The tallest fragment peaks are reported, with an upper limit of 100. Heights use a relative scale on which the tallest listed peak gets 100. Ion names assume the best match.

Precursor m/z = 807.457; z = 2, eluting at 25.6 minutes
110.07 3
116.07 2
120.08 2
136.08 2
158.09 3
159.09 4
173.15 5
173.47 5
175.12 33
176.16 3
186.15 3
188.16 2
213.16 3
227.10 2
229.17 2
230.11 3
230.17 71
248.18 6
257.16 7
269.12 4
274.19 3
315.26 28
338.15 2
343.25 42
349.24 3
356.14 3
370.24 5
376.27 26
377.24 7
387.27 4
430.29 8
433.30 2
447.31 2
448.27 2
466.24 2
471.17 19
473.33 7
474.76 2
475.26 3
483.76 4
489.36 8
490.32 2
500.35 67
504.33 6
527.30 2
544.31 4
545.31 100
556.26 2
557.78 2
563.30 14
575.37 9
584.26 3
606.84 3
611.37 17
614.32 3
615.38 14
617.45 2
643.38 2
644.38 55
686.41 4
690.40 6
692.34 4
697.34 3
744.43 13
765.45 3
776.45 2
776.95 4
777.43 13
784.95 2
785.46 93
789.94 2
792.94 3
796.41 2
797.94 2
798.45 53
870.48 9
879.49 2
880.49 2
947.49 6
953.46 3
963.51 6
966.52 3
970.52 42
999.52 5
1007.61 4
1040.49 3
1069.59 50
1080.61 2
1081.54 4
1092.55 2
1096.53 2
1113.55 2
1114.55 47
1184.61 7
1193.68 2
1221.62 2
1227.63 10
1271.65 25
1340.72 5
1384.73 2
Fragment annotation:
y1	175.12
y2	274.19
y3	387.27
y4	500.35
y5	615.38
y6	744.43
y8	970.52
y9	1069.59
y10	1184.61
y11	1271.65
b1	343.25
b2	430.29
b3	545.31
b4	644.38
b6	870.48
b7	999.52
b8	1114.55
b9	1227.63
b10	1340.72
y1-NH3	158.09
y2-NH3	257.16
y3-NH3	370.24
b3-H2O	527.30
b8-H2O	1096.53
a1	315.26
prec-H2O++	798.45
int LV	213.16
int PE	227.10
int PEE	356.14
int PEED	471.17
int PEEDI	584.26
int PEEDIL	697.34
whole tag	230.17
Top hit: (tmt)-ISDVPEEDILVR (good, 90%)
PTMs: a TMT 6/10/11-plex tag on the N-terminus | Theoretical neutral mass: 1612.8875 Da | Intensity explained: 67% | From protein: Putative oxysterol binding protein (CTHT_0017390, G0S2I9) | Species: Chaetomium thermophilum | Precursor neutral mass: 1612.899 Da | Order not shown by the fragments: P5-E6

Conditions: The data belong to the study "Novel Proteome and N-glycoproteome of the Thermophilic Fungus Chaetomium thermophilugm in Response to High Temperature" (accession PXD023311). Derived from Thermochaetoides thermophila. Recorded for this sample: strain: CGMCC 3.17990; material: mycelium; medium: CCM medium; time: 3 days growth; temperature: 30, 50 and 55 °C mixed in one TMT set; fraction: 2. Cleavage enzyme: trypsin. Mass spectrometer Q Exactive Plus, fragmentation HCD.